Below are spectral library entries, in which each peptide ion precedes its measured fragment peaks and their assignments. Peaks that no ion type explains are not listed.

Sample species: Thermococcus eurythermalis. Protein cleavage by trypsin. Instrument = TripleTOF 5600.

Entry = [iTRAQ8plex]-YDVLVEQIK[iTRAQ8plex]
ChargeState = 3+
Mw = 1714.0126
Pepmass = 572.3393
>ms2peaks
  136.075/657 [immonium Y]
  240.096/667 [internal EQ-H2O]
  258.111/491 [internal EQ]
  305.211/1379 [cleaved tag]
  440.282/516 [a1]
  451.315/5864 [y1]
  468.270/1357 [b1]
  564.395/2074 [y2]
  583.299/10000 [b2]
  654.381/1004 [a3]
  674.452/414 [y3-H2O]
  682.371/7847 [b3]
  692.453/340 [y3]
  767.462/569 [a4]
  795.455/5327 [b4]
  821.514/499 [y4]
  894.538/651 [b5]
  1023.570/615 [b6]
  1151.634/299 [b7]
$$$$
Chance of being right: 99%

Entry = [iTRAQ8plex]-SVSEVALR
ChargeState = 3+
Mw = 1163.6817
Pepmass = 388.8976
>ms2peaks
  158.092/1650 [y1-NH3]
  175.120/10000 [y1]
  288.204/1950 [y2]
  316.148/1650 [internal VSE]
  342.216/908 [y3-NH3]
  359.236/2454 [y3]
  392.238/3314 [b1]
  458.315/3915 [y4]
  463.317/1539 [a2]
  491.311/940 [b2]
  569.330/750 [y5-H2O]
  578.338/1199 [b3]
  587.353/2102 [y5]
  674.377/1500 [y6]
  707.390/1050 [b4]
$$$$
Chance of being right: 99%